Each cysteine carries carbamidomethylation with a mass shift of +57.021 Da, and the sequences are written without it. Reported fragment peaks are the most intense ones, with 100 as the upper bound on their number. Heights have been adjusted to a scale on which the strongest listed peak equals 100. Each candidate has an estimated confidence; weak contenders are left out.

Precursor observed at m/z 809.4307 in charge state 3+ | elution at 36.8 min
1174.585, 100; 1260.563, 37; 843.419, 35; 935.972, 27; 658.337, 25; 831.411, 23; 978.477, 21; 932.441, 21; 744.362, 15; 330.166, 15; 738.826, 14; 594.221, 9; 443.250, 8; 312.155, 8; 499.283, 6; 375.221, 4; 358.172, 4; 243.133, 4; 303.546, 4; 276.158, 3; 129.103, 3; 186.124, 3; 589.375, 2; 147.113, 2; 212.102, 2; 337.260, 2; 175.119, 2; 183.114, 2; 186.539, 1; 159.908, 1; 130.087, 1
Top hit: LSELLGKPVTKVDDCIGPEVEK (90%)
PTMs: only the fixed ones
Formula: C106H180N26O36S
Monoisotopic mass: 2425.2774 Da
Precursor mass error: -2.9 ppm
Explained intensity: 44%
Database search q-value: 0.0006
Neutral mass: 2425.270 Da
Peaks accounted for: y11 = 1260.56, y15++ = 843.42, y17++ = 935.97, y6 = 658.34, b3 = 330.17, b4 = 443.25, b3-H2O = 312.16, y3 = 375.22, EL internal = 243.13, y2 = 276.16, y1-H2O = 129.10, GK internal = 186.12, y1 = 147.11, b2-H2O = 183.11, y1-NH3 = 130.09

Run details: The sample analysed here came from Chlamydomonas reinhardtii. Experimental condition: material: cells, membrane-enriched pellet; treatment: control (UV-B blocked); time: 16 h; medium: High Salt Medium. Protease used: trypsin. Tandem mass spectra were obtained on Q Exactive HF.